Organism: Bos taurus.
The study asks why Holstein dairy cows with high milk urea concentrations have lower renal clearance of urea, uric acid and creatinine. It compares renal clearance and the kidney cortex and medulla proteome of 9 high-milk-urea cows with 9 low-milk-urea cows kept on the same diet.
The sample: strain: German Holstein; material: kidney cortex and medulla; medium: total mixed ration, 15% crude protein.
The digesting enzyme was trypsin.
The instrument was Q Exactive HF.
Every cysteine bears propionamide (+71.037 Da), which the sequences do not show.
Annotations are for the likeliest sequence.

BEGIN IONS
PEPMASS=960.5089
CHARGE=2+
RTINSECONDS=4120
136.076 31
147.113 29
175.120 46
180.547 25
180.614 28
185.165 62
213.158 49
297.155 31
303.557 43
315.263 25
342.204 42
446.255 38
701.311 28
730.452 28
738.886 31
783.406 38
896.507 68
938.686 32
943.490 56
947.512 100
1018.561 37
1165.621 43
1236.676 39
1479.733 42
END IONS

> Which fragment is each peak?
947.512 (y8), 185.165 (a2), 213.158 (b2), 1165.621 (y10), 1479.733 (y13), 342.204 (b3), 1236.676 (y11), 446.255 (y4), 1018.561 (y9), 297.155 (int APQ), 136.076 (Y immonium), 147.113 (y1)

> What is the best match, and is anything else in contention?
  LVEVNEAFAPQYLAVEK (confident)

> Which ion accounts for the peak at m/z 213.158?
m/z 213.158 is labelled b2, which refers to the first 2 residues (LV), charge 1+.

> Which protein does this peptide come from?
3-ketoacyl-CoA thiolase, mitochondrial (ACAA2, Q3T0R7), residues 316 to 332.

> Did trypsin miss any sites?
None present.